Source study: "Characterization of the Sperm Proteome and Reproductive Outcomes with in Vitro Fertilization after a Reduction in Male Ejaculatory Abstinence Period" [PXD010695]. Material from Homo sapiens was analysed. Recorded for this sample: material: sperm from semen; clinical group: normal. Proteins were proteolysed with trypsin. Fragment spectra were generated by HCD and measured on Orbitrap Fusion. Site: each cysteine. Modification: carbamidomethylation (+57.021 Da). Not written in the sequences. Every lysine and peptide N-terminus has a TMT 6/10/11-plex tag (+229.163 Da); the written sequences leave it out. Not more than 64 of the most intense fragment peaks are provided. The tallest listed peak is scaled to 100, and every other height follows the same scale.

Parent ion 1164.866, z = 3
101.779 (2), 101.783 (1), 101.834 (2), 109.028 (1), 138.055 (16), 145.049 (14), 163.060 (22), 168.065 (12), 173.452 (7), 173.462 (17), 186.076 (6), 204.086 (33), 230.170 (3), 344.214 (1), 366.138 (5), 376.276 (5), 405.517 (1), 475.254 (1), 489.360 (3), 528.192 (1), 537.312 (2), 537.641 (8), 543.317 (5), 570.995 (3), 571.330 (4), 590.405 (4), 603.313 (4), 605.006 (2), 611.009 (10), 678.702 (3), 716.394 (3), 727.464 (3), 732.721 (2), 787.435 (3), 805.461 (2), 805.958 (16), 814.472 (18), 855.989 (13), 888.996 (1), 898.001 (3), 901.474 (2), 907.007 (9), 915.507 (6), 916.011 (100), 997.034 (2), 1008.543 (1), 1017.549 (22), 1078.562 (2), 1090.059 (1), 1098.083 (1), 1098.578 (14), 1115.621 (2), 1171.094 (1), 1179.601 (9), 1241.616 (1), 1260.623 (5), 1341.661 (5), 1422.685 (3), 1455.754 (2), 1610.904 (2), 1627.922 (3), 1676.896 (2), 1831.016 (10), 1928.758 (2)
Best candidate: NMQIAN(+1864.63)HTLK (highly likely, 90%)
Theoretical neutral mass: 3491.5623 Da | Share of listed intensity explained: 65% | Bond coverage: 9 of 9 | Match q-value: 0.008 | Protein: Angiotensin-converting enzyme (ACE, P12821) | Location: 690-699 | Species: Homo sapiens | Measured neutral mass: 3491.576 Da | Residues the ladder does not order: none
Explained peaks: 138.055 ox HexNAc fragment | 168.065 ox HexNAc-2H2O | 186.076 ox HexNAc-H2O | 204.086 ox HexNAc | 230.170 whole tag | 344.214 b1 | 366.138 ox HexHexNAc | 376.276 y1 | 475.254 b2 | 489.360 y2 | 528.192 ox Hex2HexNAc | 543.317 Y0³⁺ | 590.405 y3 | 603.313 b3 | 611.009 Y1³⁺ | 678.702 Y2³⁺ | 716.394 b4 | 727.464 y4 | 732.721 Y3³⁺ | 787.435 b5 | 814.472 Y0²⁺ | 901.474 b6 | 916.011 Y1²⁺ | 1017.549 Y2²⁺ | 1098.578 Y3²⁺ | 1179.601 Y4²⁺ | 1260.623 Y5²⁺ | 1627.922 Y0 | 1831.016 Y1